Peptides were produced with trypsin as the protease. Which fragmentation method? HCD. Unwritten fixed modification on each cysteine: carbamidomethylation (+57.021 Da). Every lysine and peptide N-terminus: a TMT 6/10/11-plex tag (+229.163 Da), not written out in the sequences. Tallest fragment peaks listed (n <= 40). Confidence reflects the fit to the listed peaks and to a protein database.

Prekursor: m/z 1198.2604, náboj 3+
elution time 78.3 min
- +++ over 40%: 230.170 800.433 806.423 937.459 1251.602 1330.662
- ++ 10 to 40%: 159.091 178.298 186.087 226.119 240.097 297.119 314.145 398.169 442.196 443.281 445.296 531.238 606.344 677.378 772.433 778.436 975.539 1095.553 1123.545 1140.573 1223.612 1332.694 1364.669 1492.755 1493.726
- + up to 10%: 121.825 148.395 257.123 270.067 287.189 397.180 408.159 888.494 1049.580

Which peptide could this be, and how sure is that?
* GGVYAEMWQLQQQGQETVPEESKPQDTA	99%

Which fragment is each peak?
y10 1330.662, b7 937.459, b6 806.423, PEESK internal 800.433, whole tag 230.170, b9 1251.602, b4 606.344, b8 1123.545, immonium W 159.091, b5 677.378, y5 531.238, b10 1364.669, b3 443.281, b11 1492.755, a9 1223.612, a8 1095.553, y7 975.539, QQG internal 314.145, QG internal 186.087, PQ internal 226.119, SK internal 445.296, QQ internal 257.123, y6 888.494, b1 287.189

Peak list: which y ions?
y5, y6, y7 and y10.

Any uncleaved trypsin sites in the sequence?
The peptide contains none.

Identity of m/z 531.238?
What appears at m/z 531.238 is y5, namely the last 5 residues (PQDTA), charge 1+.

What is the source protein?
ATP-binding cassette sub-family B member 6 (Abcb6, Q9DC29, Mus musculus), residues 815 to 842.